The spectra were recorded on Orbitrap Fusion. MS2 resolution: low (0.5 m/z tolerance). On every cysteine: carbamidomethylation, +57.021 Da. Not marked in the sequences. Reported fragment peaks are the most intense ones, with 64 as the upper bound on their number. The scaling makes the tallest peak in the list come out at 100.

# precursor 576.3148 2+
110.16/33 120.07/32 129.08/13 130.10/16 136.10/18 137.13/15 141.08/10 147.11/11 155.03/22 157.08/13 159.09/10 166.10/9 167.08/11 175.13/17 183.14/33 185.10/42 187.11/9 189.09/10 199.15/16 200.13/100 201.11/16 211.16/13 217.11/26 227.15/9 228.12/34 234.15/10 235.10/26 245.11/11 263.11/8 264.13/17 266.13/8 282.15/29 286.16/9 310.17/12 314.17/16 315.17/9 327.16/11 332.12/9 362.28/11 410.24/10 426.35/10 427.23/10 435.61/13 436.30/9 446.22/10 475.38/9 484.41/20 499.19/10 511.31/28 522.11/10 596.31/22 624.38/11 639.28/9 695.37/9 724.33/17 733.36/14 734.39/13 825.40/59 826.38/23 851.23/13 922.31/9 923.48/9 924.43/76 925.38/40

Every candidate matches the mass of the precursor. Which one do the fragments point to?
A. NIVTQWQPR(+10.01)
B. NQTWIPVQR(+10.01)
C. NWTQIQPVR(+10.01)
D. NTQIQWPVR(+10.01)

(A)
b and y ion matches: 10 for A, 1 for B, 3 for C and 2 for D.

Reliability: 99%
What each peak is: 159.09 imm. W, 167.08 y1-H2O, 185.10 y1, 200.13 a2, 211.16 b2-NH3, 228.12 b2, 264.13 y2-H2O, 282.15 y2, 310.17 b3-NH3, 327.16 b3, 410.24 y3, 596.31 y4, 724.33 y5, 825.40 y6, 826.38 y6 isotope, 924.43 y7, 925.38 y7 isotope